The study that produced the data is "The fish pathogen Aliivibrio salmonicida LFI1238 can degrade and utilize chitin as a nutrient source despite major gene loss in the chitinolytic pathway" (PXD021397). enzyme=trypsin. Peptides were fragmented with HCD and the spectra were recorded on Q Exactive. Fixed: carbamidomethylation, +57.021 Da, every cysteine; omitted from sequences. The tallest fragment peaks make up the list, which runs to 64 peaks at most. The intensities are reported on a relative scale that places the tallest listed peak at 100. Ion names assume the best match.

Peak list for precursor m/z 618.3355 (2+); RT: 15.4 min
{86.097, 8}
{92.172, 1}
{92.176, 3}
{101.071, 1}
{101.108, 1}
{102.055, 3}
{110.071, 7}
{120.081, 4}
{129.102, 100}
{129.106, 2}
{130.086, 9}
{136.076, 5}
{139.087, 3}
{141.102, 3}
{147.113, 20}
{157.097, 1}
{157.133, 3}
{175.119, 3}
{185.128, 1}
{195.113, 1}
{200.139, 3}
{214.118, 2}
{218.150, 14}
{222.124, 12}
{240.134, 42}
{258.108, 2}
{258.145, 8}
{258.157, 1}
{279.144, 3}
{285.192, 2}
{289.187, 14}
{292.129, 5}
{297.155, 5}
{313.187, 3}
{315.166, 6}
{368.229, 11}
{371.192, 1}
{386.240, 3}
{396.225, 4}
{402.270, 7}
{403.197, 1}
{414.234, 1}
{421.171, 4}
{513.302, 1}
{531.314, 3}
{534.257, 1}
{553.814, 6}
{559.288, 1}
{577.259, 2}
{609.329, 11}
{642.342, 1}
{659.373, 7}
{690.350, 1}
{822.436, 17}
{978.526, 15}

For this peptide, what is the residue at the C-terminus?
The residue is lysine (K).

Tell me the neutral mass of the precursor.
1234.656 Da, which is the difference m/z − 1.00728 multiplied by 2.

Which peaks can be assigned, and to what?
- 147.113: y1 +K
- 218.150: y2 +A
- 289.187: y3 +A
- 402.270: y4 +I
- 531.314: y5 +E
- 659.373: y6 +Q
- 822.436: y7 +Y
- 978.526: y9 +GV
- 553.814: y10++ +K
- 258.145: b2 +EK
- 315.166: b3 +G
- 414.234: b4 +V
- 129.102: y1-H2O
- 130.086: y1-NH3
- 200.139: y2-H2O
- 513.302: y5-H2O
- 642.342: y6-NH3
- 240.134: b2-H2O
- 297.155: b3-H2O
- 396.225: b4-H2O
- 559.288: b5-H2O
- 102.055: a1
- 386.240: a4
- 609.329: p-H2O++
- 157.097: int(GV)
- 157.133: int(IA-CO)
- 185.128: int(IA)
- 258.108: int(QE)
- 285.192: int(KGV)
- 292.129: int(YQ)
- 371.192: int(QEI)
- 421.171: int(YQE)
- 534.257: int(YQEI)
- 86.097: immonium L/I
- 101.071: immonium Q
- 101.108: immonium K
- 136.076: immonium Y

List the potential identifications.
EKGVYQEIAAK, 99%

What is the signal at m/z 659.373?
m/z 659.373 is y6: the last 6 residues (QEIAAK), charge 1+.

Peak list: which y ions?
y1, y2, y3, y4, y5, y6, y7, y9 and y10.